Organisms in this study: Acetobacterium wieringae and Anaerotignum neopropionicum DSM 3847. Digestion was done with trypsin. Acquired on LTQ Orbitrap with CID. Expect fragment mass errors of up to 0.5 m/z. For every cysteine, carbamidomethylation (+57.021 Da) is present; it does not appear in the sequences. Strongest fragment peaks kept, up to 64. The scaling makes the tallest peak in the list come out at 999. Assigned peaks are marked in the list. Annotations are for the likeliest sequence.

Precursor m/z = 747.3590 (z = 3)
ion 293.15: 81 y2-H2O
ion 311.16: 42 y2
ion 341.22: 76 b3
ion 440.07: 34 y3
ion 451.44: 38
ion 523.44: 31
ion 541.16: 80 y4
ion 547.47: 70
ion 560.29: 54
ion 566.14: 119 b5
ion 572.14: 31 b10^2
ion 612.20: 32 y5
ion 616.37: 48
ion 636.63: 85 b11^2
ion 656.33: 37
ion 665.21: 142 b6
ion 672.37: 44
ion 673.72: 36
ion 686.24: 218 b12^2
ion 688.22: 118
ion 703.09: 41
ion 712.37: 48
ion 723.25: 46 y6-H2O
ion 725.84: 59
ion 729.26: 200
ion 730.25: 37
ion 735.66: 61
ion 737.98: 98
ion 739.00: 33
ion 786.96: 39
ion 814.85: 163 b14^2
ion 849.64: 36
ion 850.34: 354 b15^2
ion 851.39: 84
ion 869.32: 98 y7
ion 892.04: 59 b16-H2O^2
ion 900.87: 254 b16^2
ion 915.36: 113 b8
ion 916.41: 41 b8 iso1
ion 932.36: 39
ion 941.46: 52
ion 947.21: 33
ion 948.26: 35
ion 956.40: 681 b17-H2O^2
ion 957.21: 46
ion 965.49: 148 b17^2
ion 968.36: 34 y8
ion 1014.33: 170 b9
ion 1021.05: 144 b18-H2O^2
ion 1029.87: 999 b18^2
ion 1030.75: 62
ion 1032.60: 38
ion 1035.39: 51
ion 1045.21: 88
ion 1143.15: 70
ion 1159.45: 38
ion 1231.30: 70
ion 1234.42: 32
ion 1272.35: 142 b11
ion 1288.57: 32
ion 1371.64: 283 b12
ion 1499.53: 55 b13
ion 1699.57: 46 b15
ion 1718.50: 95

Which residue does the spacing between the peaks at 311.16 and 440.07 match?
The step is 128.91; glutamate (E) has residue mass 129.04 and matches it.

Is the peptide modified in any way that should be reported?
No modifications to list.

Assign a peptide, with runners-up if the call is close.
* LQVPQVSYVEEVQEATEEY, 0.99

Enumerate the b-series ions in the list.
b3, b5, b6, b8, b9, b10, b11, b12, b13, b14, b15, b16, b17 and b18.

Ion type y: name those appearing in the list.
y2, y3, y4, y5, y7 and y8.

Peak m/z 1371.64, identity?
It is b12 at m/z 1371.64: the first 12 residues (LQVPQVSYVEEV), charge 1+.

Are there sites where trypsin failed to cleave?
Missed cleavages: none.